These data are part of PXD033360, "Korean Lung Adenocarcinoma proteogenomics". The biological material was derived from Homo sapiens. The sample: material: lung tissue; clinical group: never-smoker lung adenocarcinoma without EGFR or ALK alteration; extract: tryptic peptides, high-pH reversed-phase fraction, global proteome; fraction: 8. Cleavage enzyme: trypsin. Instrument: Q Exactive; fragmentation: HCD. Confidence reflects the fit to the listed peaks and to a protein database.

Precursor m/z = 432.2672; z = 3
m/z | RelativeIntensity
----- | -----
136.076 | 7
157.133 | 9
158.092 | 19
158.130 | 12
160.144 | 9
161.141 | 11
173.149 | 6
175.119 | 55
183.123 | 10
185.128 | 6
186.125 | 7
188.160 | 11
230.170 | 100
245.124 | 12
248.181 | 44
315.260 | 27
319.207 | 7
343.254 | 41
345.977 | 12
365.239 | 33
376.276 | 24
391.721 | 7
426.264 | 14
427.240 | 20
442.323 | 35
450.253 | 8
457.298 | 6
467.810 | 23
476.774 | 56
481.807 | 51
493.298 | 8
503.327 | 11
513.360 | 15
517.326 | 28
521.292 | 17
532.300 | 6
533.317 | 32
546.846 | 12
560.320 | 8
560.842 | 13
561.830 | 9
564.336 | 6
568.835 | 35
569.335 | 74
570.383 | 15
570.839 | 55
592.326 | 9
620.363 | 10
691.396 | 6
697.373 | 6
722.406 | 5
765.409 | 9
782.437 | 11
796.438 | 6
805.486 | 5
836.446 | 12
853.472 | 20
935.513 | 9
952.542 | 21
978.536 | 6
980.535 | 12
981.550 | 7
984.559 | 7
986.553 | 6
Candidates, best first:
1. [TMT6plex]-IVAQYDK[TMT6plex] (tentative)
2. [TMT6plex]-IVANEYK[TMT6plex] (speculative)
Different peptides fit this precursor.
Peaks accounted for (best match):
136.076  Imm-Y
315.260  a1
343.254  b1
376.276  y1
391.721  y4++
426.264  prec-H2O+++
427.240  y5++
442.323  b2
476.774  y6++
513.360  b3
765.409  y4-NH3
782.437  y4
836.446  y5-NH3
853.472  y5
935.513  y6-NH3
952.542  y6